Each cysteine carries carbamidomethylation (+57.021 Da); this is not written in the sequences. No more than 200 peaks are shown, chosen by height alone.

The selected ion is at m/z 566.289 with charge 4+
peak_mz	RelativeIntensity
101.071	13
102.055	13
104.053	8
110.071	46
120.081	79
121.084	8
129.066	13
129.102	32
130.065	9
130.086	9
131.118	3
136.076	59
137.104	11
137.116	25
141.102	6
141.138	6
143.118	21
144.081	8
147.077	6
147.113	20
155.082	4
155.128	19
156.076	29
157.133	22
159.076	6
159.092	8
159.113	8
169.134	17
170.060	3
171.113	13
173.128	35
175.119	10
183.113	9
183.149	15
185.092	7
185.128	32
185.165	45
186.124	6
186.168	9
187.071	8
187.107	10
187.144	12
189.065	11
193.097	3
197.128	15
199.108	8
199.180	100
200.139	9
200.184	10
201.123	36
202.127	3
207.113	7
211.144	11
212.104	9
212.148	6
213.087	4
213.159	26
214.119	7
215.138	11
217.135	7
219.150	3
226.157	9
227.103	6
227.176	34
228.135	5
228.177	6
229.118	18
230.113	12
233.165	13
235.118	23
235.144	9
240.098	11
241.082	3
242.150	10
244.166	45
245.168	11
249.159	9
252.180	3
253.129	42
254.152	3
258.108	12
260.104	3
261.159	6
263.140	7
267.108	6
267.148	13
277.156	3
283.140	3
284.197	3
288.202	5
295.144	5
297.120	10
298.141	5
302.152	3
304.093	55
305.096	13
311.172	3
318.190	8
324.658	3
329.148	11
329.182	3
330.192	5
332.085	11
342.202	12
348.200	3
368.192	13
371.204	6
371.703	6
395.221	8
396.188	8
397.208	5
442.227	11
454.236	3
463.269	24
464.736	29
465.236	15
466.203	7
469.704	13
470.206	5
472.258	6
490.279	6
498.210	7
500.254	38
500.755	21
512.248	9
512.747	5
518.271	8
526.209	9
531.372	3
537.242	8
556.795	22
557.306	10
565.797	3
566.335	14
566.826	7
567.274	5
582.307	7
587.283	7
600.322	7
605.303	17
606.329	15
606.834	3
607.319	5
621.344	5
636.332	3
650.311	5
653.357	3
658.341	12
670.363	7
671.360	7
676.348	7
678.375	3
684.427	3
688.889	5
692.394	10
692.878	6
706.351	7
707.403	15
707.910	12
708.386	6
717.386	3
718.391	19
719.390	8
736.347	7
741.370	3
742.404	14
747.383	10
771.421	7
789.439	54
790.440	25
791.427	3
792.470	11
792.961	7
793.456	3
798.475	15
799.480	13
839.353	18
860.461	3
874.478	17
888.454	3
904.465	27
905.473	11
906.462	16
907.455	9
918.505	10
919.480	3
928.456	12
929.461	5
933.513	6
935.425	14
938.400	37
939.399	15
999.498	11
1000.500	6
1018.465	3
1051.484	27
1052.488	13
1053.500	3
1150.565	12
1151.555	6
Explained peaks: 110.071 [imm(H)] | 253.129 [y2] | 500.254 [y10++] | 938.400 [b8] | 464.736 [y9++] | 156.076 [y1] | 1051.484 [b9] | 463.269 [y4] | 235.118 [y2-H2O] | 556.795 [y11++] | 500.755 [y10++ isotope] | 465.236 [y9++ isotope] | 606.329 [y12++] | 939.399 [b8 isotope] | 742.404 [y7] | 102.055 [imm(E)] | 1052.488 [b9 isotope] | 469.704 [b8++] | 1150.565 [b10] | 258.108 [int AGE] | 928.456 [y9] | 240.098 [int AGE-H2O] | 329.148 [int AGEA] | 999.498 [y10] | 242.150 [int IAG] | 526.209 [b4] | 600.322 [y5] | 736.347 [b6] | 498.210 [a4] | 1000.500 [y10 isotope] | 470.206 [b8++ isotope] | 929.461 [y9 isotope] | 1053.500 [b9 2nd isotope] | 348.200 [y3-H2O] | 606.834 [y12++ isotope] | 260.104 [b2] | 284.197 [int VIA]
Peptide: VCEHPLSDIVIAGEAAHPLPH
Conf.: 98%
Runners-up: none in contention
Modified residues: only the fixed ones
Chemical formula: C100H156N28O30S
Intensity explained: 23%
Cleavages seen: 13 of 20
Observed mass: 2261.127 Da

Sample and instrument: Sample source (organism): Homo sapiens. Fragmentation was carried out by HCD.